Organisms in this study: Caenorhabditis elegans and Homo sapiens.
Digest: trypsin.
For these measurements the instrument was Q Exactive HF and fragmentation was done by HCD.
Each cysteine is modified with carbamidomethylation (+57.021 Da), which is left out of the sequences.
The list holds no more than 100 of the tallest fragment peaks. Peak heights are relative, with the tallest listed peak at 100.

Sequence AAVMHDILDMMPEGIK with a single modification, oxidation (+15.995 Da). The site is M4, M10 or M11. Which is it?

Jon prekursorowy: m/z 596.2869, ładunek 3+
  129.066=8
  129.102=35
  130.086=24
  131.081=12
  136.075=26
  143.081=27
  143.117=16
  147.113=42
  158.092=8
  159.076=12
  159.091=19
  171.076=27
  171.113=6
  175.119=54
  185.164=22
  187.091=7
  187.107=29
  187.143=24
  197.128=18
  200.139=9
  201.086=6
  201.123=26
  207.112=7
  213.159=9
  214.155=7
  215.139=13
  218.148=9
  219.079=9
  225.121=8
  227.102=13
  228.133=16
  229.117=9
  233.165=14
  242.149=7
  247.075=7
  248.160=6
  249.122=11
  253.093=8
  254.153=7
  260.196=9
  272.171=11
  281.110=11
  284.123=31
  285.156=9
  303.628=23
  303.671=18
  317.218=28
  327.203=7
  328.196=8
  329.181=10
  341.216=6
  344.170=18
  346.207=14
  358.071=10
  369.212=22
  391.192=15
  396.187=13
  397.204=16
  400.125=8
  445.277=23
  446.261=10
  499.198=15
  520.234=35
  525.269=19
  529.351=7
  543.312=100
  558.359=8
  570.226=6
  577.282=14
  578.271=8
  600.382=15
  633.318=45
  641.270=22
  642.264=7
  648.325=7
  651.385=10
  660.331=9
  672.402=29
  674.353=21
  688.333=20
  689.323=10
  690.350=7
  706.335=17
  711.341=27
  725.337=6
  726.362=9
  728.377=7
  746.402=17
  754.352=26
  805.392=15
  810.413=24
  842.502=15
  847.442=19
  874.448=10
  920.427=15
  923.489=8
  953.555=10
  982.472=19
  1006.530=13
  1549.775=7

With the modification on M4 there is a fit to b(6) at 641.270, b(7) at 754.352 and b(9) at 982.472; with it on M10 there is not. M4 accounts for b(6) at 641.270, y(6) at 674.353 and b(7) at 754.352, which M11 cannot do. The site is M4, and the peptide is written AAVM[Oxidation]HDILDMMPEGIK.

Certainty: 99%
Fragment ions: y(5) = 543.312 | y(1) = 147.113 | y(1)-H2O = 129.102 | int PEG = 284.123 | y(3) = 317.218 | b(2) = 143.081 | b(7) = 754.352 | y(1)-NH3 = 130.086 | b(6) = 641.270 | y(6) = 674.353 | b(9) = 982.472 | int PEGI = 397.204 | int VM[Oxidation]HD = 499.198 | y(8) = 920.427 | y(7) = 805.392 | y(4) = 446.261 | a(7) = 726.362 | y(2) = 260.196 | int M[Oxidation]HD = 400.125 | a(3) = 214.155 | b(3) = 242.149